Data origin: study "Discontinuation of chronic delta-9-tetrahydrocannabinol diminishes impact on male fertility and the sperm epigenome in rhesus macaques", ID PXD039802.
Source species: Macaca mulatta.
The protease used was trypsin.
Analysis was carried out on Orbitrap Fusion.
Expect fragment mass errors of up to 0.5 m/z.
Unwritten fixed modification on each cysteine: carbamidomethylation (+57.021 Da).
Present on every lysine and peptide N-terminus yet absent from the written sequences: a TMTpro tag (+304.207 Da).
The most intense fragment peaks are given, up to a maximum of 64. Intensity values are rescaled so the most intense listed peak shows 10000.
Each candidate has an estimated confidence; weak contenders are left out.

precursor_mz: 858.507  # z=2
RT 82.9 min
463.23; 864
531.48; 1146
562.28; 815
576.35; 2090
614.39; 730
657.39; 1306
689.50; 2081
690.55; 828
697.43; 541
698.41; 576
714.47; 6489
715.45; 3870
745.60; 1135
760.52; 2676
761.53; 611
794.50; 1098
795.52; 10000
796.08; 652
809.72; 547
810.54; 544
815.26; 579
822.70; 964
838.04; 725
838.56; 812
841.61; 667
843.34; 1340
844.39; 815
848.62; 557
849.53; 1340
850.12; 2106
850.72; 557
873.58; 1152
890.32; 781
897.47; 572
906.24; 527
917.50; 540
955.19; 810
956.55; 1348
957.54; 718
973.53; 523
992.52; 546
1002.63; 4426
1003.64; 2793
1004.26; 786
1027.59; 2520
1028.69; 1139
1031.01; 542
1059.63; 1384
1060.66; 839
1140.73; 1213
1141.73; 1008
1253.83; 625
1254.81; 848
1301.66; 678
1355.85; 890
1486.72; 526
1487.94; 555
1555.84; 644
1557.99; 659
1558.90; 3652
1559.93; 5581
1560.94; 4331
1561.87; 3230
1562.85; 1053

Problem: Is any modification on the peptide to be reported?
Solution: No, none to report.

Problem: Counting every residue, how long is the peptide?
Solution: The peptide has 14 residues.

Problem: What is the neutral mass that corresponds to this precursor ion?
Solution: That works out to 1714.999 Da: (m/z − 1.00728) × 2.

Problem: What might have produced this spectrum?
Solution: {"GTLLALEGPGLSQR": "99%"}

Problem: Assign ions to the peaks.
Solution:
y7	714.47
b7	1002.63
y7 M+1	715.45
b7 M+1	1003.64
b5	760.52
y10	1027.59
b3	576.35
b4	689.50
b8	1059.63
y9	956.55
y8	843.34
prec-H2O++	849.53
y6	657.39
y11	1140.73
b6	873.58
y10 M+1	1028.69
y11 M+1	1141.73
b2	463.23
b8 M+1	1060.66
b4 M+1	690.55
y8 M+1	844.39
y9 M+1	957.54
y12	1253.83
b5 M+1	761.53
y7-NH3	697.43

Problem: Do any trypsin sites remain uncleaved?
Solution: No site was missed.